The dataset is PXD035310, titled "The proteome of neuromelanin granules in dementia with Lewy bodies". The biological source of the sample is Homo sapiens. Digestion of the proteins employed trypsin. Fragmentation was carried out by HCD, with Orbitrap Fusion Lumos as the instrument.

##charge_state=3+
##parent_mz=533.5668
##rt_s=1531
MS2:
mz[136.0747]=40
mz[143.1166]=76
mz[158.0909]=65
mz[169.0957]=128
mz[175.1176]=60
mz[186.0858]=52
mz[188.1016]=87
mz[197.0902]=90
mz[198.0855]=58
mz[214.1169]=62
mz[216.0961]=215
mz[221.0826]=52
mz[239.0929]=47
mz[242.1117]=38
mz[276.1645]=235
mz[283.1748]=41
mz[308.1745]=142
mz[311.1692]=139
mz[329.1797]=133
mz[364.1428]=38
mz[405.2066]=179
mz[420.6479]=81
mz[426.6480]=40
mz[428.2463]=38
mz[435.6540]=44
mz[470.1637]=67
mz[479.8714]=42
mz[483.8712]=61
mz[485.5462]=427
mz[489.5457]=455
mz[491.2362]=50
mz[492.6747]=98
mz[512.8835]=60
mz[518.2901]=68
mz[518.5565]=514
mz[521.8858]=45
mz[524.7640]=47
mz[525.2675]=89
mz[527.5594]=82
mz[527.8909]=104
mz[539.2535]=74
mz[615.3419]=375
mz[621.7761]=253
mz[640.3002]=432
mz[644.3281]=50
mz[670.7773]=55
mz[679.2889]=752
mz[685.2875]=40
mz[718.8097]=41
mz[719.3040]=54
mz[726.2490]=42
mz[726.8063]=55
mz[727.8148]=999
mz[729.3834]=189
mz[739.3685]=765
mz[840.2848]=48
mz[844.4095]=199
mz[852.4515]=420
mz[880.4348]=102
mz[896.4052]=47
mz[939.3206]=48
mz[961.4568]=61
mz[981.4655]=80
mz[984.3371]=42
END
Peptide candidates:
1. (+57.02)-SPDC(+57.02)THDNPLETR, 0.80
2. something else, 0.20
Measured neutral mass: 1597.679 Da
Assigned peaks: 158.0909: y1-NH3 | 175.1176: y1 | 214.1169: a2 | 242.1117: b2 | 276.1645: y2 | 308.1745: y5++ | 405.2066: y3 | 426.6480: b7-H2O++ | 435.6540: b7++ | 485.5462: y12+++ | 491.2362: y8++ | 492.6747: b8++ | 518.2901: y4 | 527.5594: precursor-H2O+++ | 527.8909: precursor-NH3+++ | 615.3419: y5 | 621.7761: y10++ | 670.7773: y11-NH3++ | 679.2889: y11++ | 718.8097: y12-H2O++ | 719.3040: y12-NH3++ | 726.2490: int. PDC(+57.02)THD | 727.8148: y12++ | 729.3834: y6 | 844.4095: y7 | 981.4655: y8 | 984.3371: b8